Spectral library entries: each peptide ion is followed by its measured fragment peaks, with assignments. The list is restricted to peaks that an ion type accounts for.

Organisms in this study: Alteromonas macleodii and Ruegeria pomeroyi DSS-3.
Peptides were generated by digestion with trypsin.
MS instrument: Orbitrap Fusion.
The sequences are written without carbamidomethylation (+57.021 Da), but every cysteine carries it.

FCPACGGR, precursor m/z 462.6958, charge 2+
158.093 3 y1-NH3
169.098 4 internal PA
175.120 12 y1
258.092 2 internal CP
272.136 1 y3-NH3
275.082 2 internal CGG
280.113 6 a2
289.163 4 y3
308.108 10 b2
309.146 12 y6++
329.128 5 internal CPA
389.161 3 y7++
432.168 3 y4-NH3
449.194 10 y4
520.231 14 y5
600.259 5 y6-NH3
617.285 100 y6
777.314 1 y7
ID confidence: high

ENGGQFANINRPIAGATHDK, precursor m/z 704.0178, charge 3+
186.087 20 internal GQ
216.097 7 a2
226.082 44 b2-H2O
228.134 11 internal NI
243.109 30 internal GGQ
244.092 9 b2
253.092 22 internal HD
262.139 29 y2
283.103 26 b3-H2O
340.124 43 b4-H2O
357.149 28 internal NGGQ
399.197 27 y3
468.183 25 b5-H2O
500.248 7 y4
533.294 7 y10++
590.320 34 y11++
615.251 21 b6-H2O
628.304 16 y6
646.854 23 y12++
699.339 18 y7
730.887 10 y14-NH3++
739.395 87 y14++
739.893 97 y14++ isotope
804.421 7 y15-NH3++
812.424 8 y8
812.928 100 y15++
876.951 9 y16++
905.471 7 y17++
909.468 29 y9
925.464 10 y18-NH3++
933.983 51 y18++
ID confidence: high

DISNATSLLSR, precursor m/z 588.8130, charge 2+
158.092 8 y1-NH3
173.092 4 internal AT
175.119 28 y1
201.123 100 a2
202.081 10 internal SN
229.118 21 b2
262.151 9 y2
273.120 5 internal SNA
298.140 4 b3-H2O
316.150 5 b3
375.234 8 y3
488.322 4 y4
501.230 4 b5
575.350 17 y5
676.397 35 y6
747.439 16 y7
861.477 14 y8
930.498 4 y9-H2O
931.489 9 y9-NH3
948.509 48 y9
ID confidence: high